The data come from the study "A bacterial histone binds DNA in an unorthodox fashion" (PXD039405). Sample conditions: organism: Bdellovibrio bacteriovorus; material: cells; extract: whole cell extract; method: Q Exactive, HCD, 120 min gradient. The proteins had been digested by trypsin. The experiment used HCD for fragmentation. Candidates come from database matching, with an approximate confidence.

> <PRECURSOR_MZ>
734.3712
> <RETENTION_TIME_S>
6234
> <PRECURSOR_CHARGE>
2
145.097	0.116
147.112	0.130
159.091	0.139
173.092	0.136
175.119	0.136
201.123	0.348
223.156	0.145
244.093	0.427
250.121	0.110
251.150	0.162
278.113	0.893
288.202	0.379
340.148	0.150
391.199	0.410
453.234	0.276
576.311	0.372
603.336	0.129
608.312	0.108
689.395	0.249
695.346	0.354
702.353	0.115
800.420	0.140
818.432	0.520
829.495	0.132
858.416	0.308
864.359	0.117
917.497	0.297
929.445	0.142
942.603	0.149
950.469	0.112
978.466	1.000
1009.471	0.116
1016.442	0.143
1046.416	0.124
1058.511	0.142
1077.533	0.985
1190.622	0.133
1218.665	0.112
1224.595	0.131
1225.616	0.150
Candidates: {"YNLVFENQGDLR": "high"}
Mods: none; Bond coverage: 6 of 11; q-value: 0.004
Peak labels: 175.119 [y1], 244.093 [int EN], 250.121 [a2], 278.113 [b2], 288.202 [y2], 391.199 [b3], 702.353 [y6], 978.466 [y8], 1077.533 [y9], 1190.622 [y10]